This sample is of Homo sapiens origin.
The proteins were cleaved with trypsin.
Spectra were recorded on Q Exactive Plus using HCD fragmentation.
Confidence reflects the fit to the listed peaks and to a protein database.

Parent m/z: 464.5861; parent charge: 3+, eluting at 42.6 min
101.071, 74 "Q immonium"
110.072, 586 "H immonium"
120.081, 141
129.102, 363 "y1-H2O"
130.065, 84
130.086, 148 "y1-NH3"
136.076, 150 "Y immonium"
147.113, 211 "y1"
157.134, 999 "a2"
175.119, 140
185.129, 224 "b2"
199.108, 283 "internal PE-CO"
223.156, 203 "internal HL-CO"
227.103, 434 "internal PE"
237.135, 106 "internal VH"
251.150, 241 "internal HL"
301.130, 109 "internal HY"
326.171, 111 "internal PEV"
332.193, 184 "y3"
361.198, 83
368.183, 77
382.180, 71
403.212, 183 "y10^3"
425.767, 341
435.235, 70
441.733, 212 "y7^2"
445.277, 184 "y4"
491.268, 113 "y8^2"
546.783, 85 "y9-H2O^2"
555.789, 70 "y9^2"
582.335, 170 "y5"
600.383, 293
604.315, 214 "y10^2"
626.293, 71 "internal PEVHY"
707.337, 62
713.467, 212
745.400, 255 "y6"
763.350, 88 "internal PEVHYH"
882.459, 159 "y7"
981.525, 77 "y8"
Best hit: ALPEVHYHLGQK (high)
Modified residues: none
Formula: C64H98N18O17
Calculated monoisotopic mass: 1390.7357 Da
Cleavages seen: 9 of 11
Neutral mass: 1390.736 Da
Residues whose order the peaks leave open: A1-L2, G10-Q11